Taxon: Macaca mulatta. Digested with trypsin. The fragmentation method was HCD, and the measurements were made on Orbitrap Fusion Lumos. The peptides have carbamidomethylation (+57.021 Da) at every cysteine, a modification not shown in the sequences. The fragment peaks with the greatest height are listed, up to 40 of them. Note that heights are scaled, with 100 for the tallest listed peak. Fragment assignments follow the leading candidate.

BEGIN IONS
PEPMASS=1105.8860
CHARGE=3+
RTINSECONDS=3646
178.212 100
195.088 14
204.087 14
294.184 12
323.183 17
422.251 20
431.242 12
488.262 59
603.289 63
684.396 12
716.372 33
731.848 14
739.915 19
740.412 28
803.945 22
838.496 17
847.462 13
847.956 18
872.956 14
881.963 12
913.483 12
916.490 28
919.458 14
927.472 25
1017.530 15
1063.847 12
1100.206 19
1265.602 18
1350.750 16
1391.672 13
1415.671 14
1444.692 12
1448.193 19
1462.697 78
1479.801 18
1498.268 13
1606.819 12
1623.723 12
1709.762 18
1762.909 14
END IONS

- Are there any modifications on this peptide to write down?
  Yes, the peptide has deamidation on N25.

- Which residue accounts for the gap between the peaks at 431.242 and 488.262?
  The spacing comes out at 57.020. That corresponds to glycine (G), residue mass 57.021.

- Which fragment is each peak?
  294.184 -> y2+ +FK, 431.242 -> y3+ +H, 488.262 -> y4+ +G, 603.289 -> y5+ +N(+0.98), 716.372 -> y6+ +L, 916.490 -> y8+ +SL, 1017.530 -> y9+ +T, 1462.697 -> y13+, 731.848 -> y13++, 1709.762 -> y15+ +SC, 323.183 -> b3+ +KGH, 422.251 -> b4+ +V, 838.496 -> b7+ +LFR, 1350.750 -> b12+, 739.915 -> b13++ +Q, 803.945 -> b14++ +Q, 847.462 -> b15++ +S, 927.472 -> b16++ +C, 1444.692 -> y13-H2O+, 1100.206 -> prec-NH3+++, 195.088 -> int(GH), 740.412 -> b13++ isotope, 847.956 -> b15++ isotope

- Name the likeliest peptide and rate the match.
  1. KGHVLFRPTVSQQQSCPTCSTSLLN(+0.98)GHFK, 0.99

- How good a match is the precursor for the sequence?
  Theoretical m/z 1105.8836; mass error +2.2 ppm.

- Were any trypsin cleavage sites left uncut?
  Total missed: 1 (after K1).